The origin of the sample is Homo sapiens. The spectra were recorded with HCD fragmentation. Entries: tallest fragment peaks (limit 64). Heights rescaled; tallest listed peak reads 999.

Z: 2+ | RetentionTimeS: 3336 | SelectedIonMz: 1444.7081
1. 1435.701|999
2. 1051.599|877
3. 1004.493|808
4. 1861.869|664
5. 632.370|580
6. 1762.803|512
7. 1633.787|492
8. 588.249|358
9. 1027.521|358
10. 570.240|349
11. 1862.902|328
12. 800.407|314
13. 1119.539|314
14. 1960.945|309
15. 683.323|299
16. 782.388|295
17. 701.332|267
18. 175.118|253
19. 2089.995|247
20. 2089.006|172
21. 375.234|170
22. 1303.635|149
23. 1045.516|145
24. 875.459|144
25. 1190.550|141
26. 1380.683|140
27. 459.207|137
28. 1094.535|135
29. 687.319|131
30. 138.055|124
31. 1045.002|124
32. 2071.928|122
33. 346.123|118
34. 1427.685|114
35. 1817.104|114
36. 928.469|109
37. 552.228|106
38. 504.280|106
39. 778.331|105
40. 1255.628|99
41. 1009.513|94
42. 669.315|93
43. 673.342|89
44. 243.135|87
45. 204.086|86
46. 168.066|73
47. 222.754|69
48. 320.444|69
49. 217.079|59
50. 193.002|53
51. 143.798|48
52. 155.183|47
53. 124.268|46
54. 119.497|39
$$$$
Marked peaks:
m/z 175.12: y_1
m/z 243.14: b_2
m/z 346.12: internal SEE
m/z 375.23: y_3
m/z 459.21: b_4
m/z 504.28: y_4
m/z 570.24: b_5-H2O
m/z 588.25: b_5
m/z 632.37: y_5
m/z 673.34: a_6
m/z 683.32: b_6-H2O
m/z 701.33: b_6
m/z 782.39: b_7-H2O
m/z 800.41: b_7
m/z 875.46: y_7
m/z 928.47: b_8
m/z 1004.49: y_8
m/z 1009.51: b_9-H2O
m/z 1027.52: b_9
m/z 1045.00: y_18^2+
m/z 1094.54: y_19^2+
m/z 1119.54: y_9
m/z 1190.55: y_10
m/z 1255.63: b_11
m/z 1303.64: y_11
m/z 1435.70: precursor-H2O^2+
m/z 1633.79: y_14
m/z 1762.80: y_15
m/z 1861.87: y_16
m/z 1960.95: y_17
m/z 2089.01: y_18
m/z 2090.00: y_18 isotope
Interpretation: ELSEELVQVVENSELADEQDKETVR (0.99)
Modifications: none; Precursor error: +2.8 ppm; Bond coverage: 18 of 24; Stretches of unproven order: E1-L2, S3-E4, N12-E14, Q19-D20, T23-V24